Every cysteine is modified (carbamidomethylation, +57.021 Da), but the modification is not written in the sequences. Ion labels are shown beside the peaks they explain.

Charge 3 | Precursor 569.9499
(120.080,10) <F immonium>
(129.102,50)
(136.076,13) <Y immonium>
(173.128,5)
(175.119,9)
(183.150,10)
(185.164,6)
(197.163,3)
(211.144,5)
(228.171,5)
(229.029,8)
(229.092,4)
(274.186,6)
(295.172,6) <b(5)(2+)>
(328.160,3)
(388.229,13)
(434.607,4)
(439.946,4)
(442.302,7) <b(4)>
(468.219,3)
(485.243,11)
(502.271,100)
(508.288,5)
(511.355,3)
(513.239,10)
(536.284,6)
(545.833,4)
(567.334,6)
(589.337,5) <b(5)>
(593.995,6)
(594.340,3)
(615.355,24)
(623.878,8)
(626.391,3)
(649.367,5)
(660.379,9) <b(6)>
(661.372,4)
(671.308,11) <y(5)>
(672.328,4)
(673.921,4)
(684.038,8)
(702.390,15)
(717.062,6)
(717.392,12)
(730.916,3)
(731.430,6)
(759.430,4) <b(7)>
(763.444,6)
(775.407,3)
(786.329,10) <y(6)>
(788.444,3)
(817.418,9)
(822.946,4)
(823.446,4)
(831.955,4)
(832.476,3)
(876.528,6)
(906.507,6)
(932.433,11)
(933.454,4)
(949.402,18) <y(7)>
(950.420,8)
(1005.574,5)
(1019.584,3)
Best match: KTLVM[Oxidation]AVYDFDRFS, probability 0.90
Modified residues: oxidation on M5; Formula: C78H118N18O23S; Calculated monoisotopic mass: 1706.8338 Da; Error: -3.5 ppm; Share of listed intensity explained: 17%; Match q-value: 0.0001; Protein match: Synaptotagmin-1 (SYT1, P21579); Position in protein: 223-236; Taxon: Homo sapiens; Measured neutral mass: 1706.828 Da

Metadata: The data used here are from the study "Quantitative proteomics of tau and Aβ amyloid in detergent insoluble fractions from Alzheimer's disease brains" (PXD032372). The origin of the sample is Homo sapiens. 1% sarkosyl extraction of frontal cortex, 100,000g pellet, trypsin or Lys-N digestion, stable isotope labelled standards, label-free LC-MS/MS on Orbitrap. Recorded for this sample: material: frontal cortex; clinical group: Alzheimer's disease. Proteolysis: Lys-N. Spectra were acquired by HCD fragmentation; the instrument was Orbitrap Eclipse.